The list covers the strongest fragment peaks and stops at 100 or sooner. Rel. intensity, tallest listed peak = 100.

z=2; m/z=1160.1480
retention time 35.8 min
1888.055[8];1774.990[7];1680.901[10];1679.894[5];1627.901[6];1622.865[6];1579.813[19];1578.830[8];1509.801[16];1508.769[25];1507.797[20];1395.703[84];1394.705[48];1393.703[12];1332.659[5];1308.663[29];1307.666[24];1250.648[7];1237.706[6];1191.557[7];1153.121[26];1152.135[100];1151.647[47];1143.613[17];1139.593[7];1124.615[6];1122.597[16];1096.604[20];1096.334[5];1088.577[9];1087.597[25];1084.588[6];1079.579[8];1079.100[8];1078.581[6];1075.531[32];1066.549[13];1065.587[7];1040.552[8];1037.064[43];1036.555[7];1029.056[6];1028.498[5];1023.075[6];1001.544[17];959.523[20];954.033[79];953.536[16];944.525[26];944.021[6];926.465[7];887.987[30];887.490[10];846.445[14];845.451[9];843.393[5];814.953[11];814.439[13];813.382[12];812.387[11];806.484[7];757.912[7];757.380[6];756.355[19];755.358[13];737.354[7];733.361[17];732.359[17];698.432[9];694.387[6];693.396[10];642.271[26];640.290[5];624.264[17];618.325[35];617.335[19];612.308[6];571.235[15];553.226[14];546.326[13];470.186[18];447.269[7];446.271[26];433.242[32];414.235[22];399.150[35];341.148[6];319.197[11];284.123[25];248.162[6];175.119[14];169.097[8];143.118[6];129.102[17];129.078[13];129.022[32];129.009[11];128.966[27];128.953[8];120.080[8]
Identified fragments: 248.16 is y2 | 319.20 is y3 | 433.24 is y4 | 546.33 is y5 | 693.40 is y6 | 806.48 is y7 | 953.54 is y17^2 | 414.24 is b4 | 698.43 is b6 | 887.49 is b16^2 | 944.02 is b17^2 | 1036.56 is b19^2 | 129.10 is y1-H2O | 1065.59 is y9-H2O | 1066.55 is y9-NH3 | 1507.80 is y14-NH3 | 1888.06 is y17-H2O | 944.53 is y17-H2O^2 | 1087.60 is y20-NH3^2 | 1078.58 is b20-NH3^2 | 1151.65 is parent-NH3^2 | 120.08 is immonium F
Peptide call: KLGDKRPAAEAVYNLFINATK, highly likely, 90%
Molecular formula: C105H171N29O30
Monoisotopic mass: 2318.2747 Da
Precursor mass error: +2.9 ppm
Share of listed intensity explained: 19%
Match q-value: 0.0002
Neutral mass: 2318.281 Da
Probable second peptide in the scan: GIPADDATAISGQYLLDGNGTIR (2+), giving 175.12 is y1 | 446.27 is y4 | 617.34 is y6 | 845.45 is y8 | 1393.70 is y13

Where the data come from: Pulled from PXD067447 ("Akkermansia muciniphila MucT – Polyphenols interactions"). Organism: Akkermansia muciniphila ATCC BAA-835. The sample: strain: MucT (ATCC BAA-835); material: cells; medium: basal medium; treatment: vehicle control; time: 12 h. Proteins were proteolysed with trypsin. Mass spectrometer: Orbitrap Exploris 480. Fragmentation method: HCD.